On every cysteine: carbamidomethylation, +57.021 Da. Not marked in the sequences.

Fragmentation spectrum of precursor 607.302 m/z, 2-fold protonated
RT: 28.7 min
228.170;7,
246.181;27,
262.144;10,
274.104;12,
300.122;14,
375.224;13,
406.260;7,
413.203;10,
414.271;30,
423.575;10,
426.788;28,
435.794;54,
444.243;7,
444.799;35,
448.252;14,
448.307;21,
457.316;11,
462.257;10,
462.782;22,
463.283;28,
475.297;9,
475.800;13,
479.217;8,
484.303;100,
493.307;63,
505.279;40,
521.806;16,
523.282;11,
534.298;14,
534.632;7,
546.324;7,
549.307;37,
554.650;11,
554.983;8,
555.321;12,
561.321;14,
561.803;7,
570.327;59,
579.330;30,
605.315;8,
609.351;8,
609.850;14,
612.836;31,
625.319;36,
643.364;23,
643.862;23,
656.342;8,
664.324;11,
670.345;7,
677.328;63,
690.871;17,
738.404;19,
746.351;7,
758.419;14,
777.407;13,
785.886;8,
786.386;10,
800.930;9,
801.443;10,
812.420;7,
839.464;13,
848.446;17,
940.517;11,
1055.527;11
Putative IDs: {"SADTTIYSVEK": 0.90}
PTMs: none
Intensity explained: 9%
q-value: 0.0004
Specificity: one end was not made by the enzyme
Order not fixed by the main ion series: S1-A2, V9-K11
Marked peaks:
b3 274.104
y3 375.224
y4-H2O 444.243
y4 462.257
y5 625.319
y6 738.404
y9 1055.527

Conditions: The sample was sourced from Arabidopsis thaliana. Recorded for this sample: extract: IgG bead affinity purification, in-gel tryptic digest. Protease: trypsin. Run on maXis.